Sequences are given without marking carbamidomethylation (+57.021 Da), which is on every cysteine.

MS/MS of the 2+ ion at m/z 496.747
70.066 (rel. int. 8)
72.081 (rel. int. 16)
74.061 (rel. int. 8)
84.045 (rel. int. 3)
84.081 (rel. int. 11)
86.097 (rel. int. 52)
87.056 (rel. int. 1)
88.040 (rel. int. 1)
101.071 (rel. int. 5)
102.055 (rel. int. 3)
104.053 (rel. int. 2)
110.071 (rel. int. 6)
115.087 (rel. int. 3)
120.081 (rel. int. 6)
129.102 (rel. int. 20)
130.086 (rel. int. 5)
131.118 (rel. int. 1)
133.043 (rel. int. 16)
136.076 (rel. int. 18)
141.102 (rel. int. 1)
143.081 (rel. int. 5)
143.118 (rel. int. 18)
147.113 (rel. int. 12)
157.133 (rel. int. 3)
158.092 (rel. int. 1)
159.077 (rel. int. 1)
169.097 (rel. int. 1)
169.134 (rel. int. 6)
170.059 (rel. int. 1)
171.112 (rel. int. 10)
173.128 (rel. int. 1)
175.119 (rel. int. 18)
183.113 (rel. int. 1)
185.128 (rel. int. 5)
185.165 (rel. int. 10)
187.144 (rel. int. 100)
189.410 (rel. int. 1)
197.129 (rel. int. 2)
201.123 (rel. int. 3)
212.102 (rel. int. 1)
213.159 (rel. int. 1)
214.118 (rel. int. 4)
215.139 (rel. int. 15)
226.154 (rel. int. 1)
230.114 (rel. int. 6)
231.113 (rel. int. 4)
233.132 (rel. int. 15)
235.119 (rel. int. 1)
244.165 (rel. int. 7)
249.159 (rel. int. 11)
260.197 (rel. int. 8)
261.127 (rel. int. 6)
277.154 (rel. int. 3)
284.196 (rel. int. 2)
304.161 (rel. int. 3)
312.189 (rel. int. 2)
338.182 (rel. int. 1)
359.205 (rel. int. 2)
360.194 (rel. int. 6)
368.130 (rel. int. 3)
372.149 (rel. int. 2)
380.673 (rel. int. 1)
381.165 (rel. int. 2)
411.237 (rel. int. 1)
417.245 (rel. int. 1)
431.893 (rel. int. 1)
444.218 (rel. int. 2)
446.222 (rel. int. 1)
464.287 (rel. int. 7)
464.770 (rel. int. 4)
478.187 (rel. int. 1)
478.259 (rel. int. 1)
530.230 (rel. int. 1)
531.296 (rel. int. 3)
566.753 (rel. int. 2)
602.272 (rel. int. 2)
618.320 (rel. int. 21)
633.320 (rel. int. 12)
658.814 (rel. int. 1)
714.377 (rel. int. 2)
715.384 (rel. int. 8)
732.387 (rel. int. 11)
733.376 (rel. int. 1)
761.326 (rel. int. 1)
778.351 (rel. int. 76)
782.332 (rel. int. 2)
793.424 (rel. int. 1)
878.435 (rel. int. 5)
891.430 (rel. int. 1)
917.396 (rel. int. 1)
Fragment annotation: 187.144 -> a2, 778.351 -> y6, 86.097 -> immonium L/I, 618.320 -> y5, 175.119 -> y1, 133.043 -> immonium C(cam), 215.139 -> b2, 74.061 -> a1, 84.045 -> immonium E-H2O, 304.161 -> y2, 102.055 -> immonium E, 197.129 -> b2-H2O, 381.165 -> y6-NH3^2, 417.245 -> y3, 446.222 -> y7^2, 380.673 -> y6-H2O^2, 761.326 -> y6-NH3, 891.430 -> y7, 158.092 -> y1-NH3, 87.056 -> immonium N
Interpretation: TLCSNLER - 99%
Molecular formula: C39H69N13O15S; Explained intensity: 49%; Backbone bonds with an ion: 6 of 7; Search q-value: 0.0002; Protein: Eukaryotic translation initiation factor 3 subunit E (TIF3E1, Q9C5Z3); Residues: 159-166; Taxon: Arabidopsis thaliana

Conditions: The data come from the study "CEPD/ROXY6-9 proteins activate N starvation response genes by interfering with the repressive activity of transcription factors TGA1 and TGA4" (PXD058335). organism=Arabidopsis thaliana. Sample conditions: strain: Col-0; material: root; treatment: biotin 150 µM, 1 h; extract: streptavidin pull-down of biotinylated proteins. The sample was digested using trypsin. The mass spectrometer used for acquisition was Q Exactive HF. Note that fragments of known charge are reported as if singly charged.